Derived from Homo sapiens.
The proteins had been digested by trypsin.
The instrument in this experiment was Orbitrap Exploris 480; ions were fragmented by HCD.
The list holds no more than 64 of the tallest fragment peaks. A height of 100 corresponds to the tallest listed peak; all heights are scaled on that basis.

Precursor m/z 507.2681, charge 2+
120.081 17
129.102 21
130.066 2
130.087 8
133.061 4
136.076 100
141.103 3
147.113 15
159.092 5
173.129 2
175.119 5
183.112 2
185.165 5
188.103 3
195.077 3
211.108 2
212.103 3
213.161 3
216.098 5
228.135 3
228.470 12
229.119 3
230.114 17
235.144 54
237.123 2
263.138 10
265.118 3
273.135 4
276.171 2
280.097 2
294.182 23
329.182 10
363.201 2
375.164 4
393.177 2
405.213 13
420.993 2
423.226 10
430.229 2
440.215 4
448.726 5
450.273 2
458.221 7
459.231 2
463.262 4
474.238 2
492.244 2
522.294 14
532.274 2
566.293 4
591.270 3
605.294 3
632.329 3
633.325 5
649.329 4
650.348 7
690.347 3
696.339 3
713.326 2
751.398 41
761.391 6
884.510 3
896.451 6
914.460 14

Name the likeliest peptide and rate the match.
VYTQVEFK, confident, 99%

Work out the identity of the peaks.
136.08 = imm. Y, 235.14 = a2, 751.40 = y6, 294.18 = y2, 129.10 = y1-18, 230.11 = TQ internal, 120.08 = imm. F, 147.11 = y1, 914.46 = y7, 522.29 = y4, 405.21 = y3-18, 423.23 = y3, 329.18 = TQV internal, 263.14 = b2, 130.09 = y1-17, 458.22 = TQVE internal, 650.35 = y5, 896.45 = y7-18, 633.33 = y5-17, 448.73 = y7-18^2, 375.16 = YTQ-18 internal, 212.10 = TQ-18 internal, 229.12 = VE internal, 265.12 = YT internal, 228.14 = QV internal, 393.18 = YTQ internal, 211.11 = VE-18 internal, 474.24 = b4-18, 237.12 = YT-28 internal, 276.17 = y2-18, 492.24 = b4

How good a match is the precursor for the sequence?
The m/z should be 507.2687 in theory, so the error is -1.3 ppm.